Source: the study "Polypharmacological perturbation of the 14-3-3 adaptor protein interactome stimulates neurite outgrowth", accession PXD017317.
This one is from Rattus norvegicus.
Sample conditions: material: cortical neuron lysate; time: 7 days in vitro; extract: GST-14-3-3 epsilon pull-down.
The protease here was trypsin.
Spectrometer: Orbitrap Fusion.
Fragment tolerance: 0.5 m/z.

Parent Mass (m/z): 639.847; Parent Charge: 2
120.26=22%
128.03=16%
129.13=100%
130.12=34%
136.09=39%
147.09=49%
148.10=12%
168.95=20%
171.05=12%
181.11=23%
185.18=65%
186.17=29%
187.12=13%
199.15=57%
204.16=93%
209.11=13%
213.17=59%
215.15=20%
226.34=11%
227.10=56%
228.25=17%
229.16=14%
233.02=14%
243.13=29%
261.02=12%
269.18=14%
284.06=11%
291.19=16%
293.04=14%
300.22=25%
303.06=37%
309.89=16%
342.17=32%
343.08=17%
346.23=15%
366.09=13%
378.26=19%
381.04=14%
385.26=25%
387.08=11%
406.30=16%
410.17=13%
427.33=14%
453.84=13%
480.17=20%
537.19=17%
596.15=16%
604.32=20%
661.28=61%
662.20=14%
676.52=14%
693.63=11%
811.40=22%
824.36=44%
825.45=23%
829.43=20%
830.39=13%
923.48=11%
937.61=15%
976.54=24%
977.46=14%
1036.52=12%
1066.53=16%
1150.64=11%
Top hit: KGGPGPTFSFVGK [99%]
Modified residues: none | Chemical formula: C60H91N15O16 | Monoisotopic mass: 1277.6768 Da | Explained intensity: 29% | Cleavages seen: 7 of 12 | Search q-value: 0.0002 | Source protein: RCG51149 (Trir, A6IY38) | Position in protein: 103-115 | Species: Rattus norvegicus | Neutral mass: 1277.679 Da
Peak annotations: 147.09 [y(1)+] | 204.16 [y(2)+] | 303.06 [y(3)+] | 537.19 [y(5)+] | 1036.52 [y(10)+] | 1150.64 [y(12)+] | 243.13 [b(3)+] | 829.43 [b(9)+] | 976.54 [b(10)+] | 129.13 [y(1)-H2O+] | 811.40 [b(9)-H2O+] | 215.15 [a(3)+] | 830.39 [b(9)+ iso1] | 977.46 [b(10)+ iso1]